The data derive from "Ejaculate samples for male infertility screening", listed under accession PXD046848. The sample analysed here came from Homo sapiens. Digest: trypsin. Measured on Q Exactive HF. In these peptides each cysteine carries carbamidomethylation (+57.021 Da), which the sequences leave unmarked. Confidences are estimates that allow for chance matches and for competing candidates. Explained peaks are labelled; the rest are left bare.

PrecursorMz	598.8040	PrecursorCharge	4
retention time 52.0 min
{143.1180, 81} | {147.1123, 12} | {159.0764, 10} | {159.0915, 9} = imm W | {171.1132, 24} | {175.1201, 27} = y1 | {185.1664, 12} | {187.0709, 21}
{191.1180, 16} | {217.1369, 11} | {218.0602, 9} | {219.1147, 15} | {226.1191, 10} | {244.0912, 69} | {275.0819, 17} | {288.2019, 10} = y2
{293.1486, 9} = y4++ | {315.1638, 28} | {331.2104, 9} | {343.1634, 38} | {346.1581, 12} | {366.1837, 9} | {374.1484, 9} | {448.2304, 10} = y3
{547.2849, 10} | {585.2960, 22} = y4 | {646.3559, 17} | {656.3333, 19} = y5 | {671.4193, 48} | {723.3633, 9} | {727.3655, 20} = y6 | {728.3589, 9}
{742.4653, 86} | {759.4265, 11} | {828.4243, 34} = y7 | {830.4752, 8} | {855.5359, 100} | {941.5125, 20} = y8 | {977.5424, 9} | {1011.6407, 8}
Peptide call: ITCGGIYIGGCWILTAAHCLR
Posterior probability: 0.90
Close rivals: n/a
Mods: only the fixed ones
Calculated monoisotopic mass: 2391.1650 Da
Backbone bonds with an ion: 8 of 20
Source protein: Complement factor I (CFI, P05156)
Taxon: Homo sapiens
Observed mass: 2391.187 Da
Residues whose order the peaks leave open: I1-I13